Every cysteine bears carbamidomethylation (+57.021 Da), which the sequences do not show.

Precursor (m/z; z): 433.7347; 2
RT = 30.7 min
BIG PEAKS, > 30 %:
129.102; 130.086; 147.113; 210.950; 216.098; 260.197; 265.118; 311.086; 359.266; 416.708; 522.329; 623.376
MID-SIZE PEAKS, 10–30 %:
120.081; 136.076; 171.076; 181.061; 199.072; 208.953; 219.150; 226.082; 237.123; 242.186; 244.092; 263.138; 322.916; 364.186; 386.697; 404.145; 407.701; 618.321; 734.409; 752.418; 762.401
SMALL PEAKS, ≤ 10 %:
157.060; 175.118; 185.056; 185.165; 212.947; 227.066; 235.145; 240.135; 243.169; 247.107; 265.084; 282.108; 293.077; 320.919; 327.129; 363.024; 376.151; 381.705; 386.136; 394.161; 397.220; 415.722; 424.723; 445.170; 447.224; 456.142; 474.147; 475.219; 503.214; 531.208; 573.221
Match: NETYVLK (99%)
Modifications: none
Theoretical neutral mass: 865.4545 Da
Error: +0.4 ppm
Bonds covered: 6 of 6
Protein match: Telomere-associated protein RIF1 (RIF1, Q5UIP0)
Position in protein: 245-251
Protein's organism: Homo sapiens
Measured neutral mass: 865.455 Da
Stretches of unproven order: none
Matched peaks: 129.102 (y1-H2O), 130.086 (y1-NH3), 136.076 (imm Y), 147.113 (y1), 216.098 (a2), 226.082 (b2-H2O), 227.066 (b2-NH3), 235.145 (int YV-CO), 237.123 (int TY-CO), 242.186 (y2-H2O), 243.169 (y2-NH3), 244.092 (b2), 247.107 (int TY-H2O), 260.197 (y2), 263.138 (int YV), 265.118 (int TY), 327.129 (b3-H2O), 359.266 (y3), 364.186 (int TYV), 376.151 (int ETY-H2O), 394.161 (int ETY), 522.329 (y4), 623.376 (y5), 734.409 (y6-H2O), 752.418 (y6)

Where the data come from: Taxon: Homo sapiens. Proteolysis was carried out with trypsin. The method of fragmentation was HCD.